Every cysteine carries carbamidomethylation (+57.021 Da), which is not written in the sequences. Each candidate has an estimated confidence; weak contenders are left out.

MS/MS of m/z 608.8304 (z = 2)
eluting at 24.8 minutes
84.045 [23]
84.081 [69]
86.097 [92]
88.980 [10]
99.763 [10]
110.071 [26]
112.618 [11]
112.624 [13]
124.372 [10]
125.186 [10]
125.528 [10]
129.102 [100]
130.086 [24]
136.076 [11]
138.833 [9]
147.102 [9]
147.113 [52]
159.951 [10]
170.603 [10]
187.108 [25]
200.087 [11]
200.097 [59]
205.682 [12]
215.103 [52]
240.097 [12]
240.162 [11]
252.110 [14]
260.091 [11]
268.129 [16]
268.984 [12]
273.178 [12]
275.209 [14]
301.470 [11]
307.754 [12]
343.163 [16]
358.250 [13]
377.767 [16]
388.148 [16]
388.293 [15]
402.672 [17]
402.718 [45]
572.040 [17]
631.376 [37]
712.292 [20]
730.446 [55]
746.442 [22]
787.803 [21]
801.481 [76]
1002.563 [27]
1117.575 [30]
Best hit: VDSNAVNELKK
Match confidence: almost certain
Modifications: none
Calculated monoisotopic mass: 1215.6459 Da
Precursor error: +0.3 ppm
Bonds covered: 8 of 10
Residues the ladder does not order: S3-N4, N7-E8
Explained peaks: 84.045 Imm-E-18, 84.081 Imm-K-17, 86.097 Imm-L/I, 129.102 y1-18, 130.086 y1-17, 147.113 y1, 187.108 a2, 215.103 b2, 275.209 y2, 343.163 internal VNE, 388.148 internal DSNA, 388.293 y3, 631.376 y5, 730.446 y6, 801.481 y7, 1002.563 y9, 1117.575 y10

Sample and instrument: The biological material was derived from Schistosoma mansoni. Experimental condition: material: esophageal fragment; time: adult, 45 days after mouse infection. Proteins were cut into peptides with trypsin.